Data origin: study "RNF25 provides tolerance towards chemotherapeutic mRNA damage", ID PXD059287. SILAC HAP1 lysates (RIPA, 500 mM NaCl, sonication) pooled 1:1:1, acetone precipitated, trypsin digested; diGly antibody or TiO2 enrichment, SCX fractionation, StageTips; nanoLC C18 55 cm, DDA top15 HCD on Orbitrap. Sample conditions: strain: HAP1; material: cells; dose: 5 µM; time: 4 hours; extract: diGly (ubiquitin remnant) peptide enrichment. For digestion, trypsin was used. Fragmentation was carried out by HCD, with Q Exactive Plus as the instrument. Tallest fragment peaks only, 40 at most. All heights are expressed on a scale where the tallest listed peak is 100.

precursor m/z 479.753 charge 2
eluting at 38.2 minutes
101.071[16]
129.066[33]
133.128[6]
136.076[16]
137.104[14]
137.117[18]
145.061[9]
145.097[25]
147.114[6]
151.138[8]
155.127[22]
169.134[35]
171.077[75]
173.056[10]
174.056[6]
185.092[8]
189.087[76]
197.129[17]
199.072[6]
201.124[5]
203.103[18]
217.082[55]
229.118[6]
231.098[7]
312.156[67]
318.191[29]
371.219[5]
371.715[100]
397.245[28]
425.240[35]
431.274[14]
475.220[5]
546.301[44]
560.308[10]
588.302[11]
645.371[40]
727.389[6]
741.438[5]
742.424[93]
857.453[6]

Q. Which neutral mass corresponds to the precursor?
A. By the relation M = (m/z − 1.00728) × 2, M is 957.491 Da.

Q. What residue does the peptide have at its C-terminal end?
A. Residue: lysine (K).

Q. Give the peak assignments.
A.
y(1)	155.127
y(2)	318.191
y(3)	431.274
y(4)	546.301
y(5)	645.371
y(6)	742.424
y(6)++	371.715
y(7)	857.453
b(2)	217.082
y(1)-H2O	137.117
b(2)-H2O	199.072
a(2)	189.087
internal PV-CO	169.134
internal PV	197.129
internal DI-CO	201.124
internal DI	229.118
internal DPV	312.156
internal PVDI	425.240
internal PVDIY	588.302
immonium Y	136.076

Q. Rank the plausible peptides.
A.
1. TDPVDIYK[Label:13C(6)15N(2)] (99%)